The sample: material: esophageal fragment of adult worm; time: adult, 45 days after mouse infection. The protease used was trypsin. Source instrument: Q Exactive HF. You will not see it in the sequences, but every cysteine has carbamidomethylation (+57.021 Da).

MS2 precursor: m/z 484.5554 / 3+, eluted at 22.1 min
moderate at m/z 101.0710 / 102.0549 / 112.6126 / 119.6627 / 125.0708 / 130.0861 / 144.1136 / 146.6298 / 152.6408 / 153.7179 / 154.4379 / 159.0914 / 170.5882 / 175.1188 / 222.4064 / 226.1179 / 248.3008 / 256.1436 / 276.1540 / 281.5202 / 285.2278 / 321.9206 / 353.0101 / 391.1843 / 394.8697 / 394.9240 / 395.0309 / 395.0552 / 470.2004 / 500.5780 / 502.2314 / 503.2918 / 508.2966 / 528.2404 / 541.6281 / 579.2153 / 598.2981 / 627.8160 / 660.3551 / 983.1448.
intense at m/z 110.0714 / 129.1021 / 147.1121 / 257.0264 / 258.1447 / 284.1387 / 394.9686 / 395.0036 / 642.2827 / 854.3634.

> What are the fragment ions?
y1 +K 147.11
y2 +E 276.15
y3 +D 391.18
y4 +H 528.24
y5 +N 642.28
y7 +PD 854.36
b5 598.30
y1-18 129.10
y1-17 130.09
y2-18 258.14
internal PWAD 470.20
internal PDNHD 579.22
immonium E 102.05
immonium H 110.07
immonium W 159.09

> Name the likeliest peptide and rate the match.
KPWADPDNHDEK
ID confidence: 99%

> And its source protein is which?
Nudix hydrolase domain-containing protein (A0A3Q0KN44), residues 88 to 99 (not unique: other genes encoding it, 2).

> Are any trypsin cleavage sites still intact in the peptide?
Zero missed sites.